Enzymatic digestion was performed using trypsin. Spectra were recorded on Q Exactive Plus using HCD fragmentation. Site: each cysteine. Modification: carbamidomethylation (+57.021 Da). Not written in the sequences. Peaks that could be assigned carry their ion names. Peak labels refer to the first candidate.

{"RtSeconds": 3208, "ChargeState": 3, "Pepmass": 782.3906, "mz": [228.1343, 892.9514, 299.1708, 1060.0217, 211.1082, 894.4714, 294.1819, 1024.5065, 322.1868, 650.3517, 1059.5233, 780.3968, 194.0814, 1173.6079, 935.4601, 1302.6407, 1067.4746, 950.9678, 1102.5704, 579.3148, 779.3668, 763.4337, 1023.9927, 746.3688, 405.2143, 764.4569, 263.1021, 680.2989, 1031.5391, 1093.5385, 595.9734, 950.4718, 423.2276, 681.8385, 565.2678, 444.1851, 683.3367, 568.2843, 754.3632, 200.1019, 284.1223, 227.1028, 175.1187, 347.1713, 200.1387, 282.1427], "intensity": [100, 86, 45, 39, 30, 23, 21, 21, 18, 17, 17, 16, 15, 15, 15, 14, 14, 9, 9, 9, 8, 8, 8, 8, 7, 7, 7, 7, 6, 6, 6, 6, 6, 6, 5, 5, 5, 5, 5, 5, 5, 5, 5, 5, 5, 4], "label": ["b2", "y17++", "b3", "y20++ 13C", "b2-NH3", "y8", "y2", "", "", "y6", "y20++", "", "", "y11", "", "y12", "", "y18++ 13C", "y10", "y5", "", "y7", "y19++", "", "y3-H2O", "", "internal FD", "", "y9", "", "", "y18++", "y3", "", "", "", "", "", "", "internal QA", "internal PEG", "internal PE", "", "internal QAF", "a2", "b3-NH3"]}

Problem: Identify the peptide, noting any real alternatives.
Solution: VQAFDPEGAKEAAHMLAGVEFK
Reliability: firm

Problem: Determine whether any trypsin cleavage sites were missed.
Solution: Missed cleavages: 1; C-terminal to K10.

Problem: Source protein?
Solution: UDP-glucose 6-dehydrogenase (CCNA_02465, A0A0H3C9U8), residues 350 to 371; the same sequence is also encoded elsewhere (other genes: 1).

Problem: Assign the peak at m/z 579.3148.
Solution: What appears at m/z 579.3148 is y5, namely the last 5 residues (GVEFK), charge 1+.

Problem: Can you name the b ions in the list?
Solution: b2 and b3.